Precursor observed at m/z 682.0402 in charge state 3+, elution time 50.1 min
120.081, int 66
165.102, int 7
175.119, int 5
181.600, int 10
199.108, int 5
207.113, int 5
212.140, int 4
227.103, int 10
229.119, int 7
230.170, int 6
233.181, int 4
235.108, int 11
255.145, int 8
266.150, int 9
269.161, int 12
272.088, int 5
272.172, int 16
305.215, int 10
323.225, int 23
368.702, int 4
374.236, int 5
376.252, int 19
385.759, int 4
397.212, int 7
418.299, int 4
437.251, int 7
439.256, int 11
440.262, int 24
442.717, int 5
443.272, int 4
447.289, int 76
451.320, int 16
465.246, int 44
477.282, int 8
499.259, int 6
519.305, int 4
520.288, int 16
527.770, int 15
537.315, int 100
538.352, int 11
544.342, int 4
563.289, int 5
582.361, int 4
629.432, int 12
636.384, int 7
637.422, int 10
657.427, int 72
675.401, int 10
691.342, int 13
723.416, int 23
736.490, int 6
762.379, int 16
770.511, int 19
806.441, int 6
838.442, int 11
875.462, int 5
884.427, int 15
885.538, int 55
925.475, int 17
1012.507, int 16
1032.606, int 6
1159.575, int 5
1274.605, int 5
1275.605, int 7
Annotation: 175.119: y1 +R; 272.172: y2 +P; 440.262: y4 +PA; 537.315: y5 +P; 269.161: y5 2+; 636.384: y6 +V; 723.416: y7 +S; 838.442: y8 +D; 925.475: y9 +S; 1012.507: y10 +S; 1159.575: y11 +F; 1274.605: y12 +D; 376.252: b1 +(tmtpro)-A; 447.289: b2 +A; 544.342: b3 +P; 657.427: b4 +L; 770.511: b5 +L; 885.538: b6 +D; 1032.606: b7 +F; 255.145: y2-NH3; 520.288: y5-NH3; 629.432: a4; 207.113: int. FS-CO; 229.119: int. LD; 235.108: int. FS; 266.150: int. PPA; 439.256: int. PLLD; 120.081: imm(F); 305.215: whole tag; 1275.605: y12 isotope
Top candidate: (tmtpro)-AAPLLDFSSDSVPPAPR 0.99
PTMs: a TMTpro tag on the N-terminus
Elemental formula: C86[13C]7H147N21[15N]2O28
Calculated mass: 2043.0961 Da
Mass error: +1.3 ppm
Cleavages seen: 15 of 16
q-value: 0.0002
Source protein: Reticulon-4 (Rtn4, Q99P72)
Organism: Mus musculus
Measured neutral mass: 2043.099 Da
Residues whose order the peaks leave open: P14-A15

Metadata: Sample: Mus musculus. Sample details: multiplex: pooled TMTpro-16plex channels of mixed experimental conditions. The digest was prepared with trypsin. Run on Orbitrap Eclipse, fragmented with HCD.